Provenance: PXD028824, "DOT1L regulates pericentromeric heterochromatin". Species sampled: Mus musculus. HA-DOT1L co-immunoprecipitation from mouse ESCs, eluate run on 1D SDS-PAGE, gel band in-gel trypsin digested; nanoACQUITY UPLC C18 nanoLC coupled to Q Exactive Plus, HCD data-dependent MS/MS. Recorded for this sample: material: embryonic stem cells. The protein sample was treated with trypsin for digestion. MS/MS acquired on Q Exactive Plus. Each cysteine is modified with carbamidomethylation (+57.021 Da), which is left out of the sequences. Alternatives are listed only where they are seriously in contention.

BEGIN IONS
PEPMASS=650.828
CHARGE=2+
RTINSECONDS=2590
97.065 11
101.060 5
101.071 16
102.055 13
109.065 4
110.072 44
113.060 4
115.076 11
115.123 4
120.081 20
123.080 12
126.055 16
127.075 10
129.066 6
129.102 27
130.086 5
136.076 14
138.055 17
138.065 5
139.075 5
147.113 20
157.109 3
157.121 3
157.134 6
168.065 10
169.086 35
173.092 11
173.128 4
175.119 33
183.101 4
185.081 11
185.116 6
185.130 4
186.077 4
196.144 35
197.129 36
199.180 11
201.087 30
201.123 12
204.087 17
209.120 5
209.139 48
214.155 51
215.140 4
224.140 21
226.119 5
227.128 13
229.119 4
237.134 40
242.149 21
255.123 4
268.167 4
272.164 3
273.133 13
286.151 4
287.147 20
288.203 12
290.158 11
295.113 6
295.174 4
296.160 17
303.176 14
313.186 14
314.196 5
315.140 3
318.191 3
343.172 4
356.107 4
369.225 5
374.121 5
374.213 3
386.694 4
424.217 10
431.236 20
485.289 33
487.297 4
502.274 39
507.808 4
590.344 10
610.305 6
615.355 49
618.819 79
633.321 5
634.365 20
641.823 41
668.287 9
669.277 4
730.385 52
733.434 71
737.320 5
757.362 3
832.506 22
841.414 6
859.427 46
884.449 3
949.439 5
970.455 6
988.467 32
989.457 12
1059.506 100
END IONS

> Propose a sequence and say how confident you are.
#1 QLAEEDLAQQR (prob. 99%)

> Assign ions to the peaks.
a1 at 101.07; immonium E at 102.06; y1-H2O at 157.11; y1 at 175.12; a2 at 214.16; b2-H2O at 224.14; b2 at 242.15; y2-NH3 at 286.15; b3-H2O at 295.17; b3-NH3 at 296.16; y2 at 303.18; b3 at 313.19; internal-EED-H2O at 356.11; internal-EED at 374.12; b4-H2O at 424.22; y3 at 431.24; y4 at 502.27; y5 at 615.36; precursor-H2O++ at 641.82; b6-H2O at 668.29; b6-NH3 at 669.28; y6 at 730.39; y7-H2O at 841.41; y7 at 859.43; y8-H2O at 970.46; y8 at 988.47; y9 at 1059.51

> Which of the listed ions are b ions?
b2 and b3.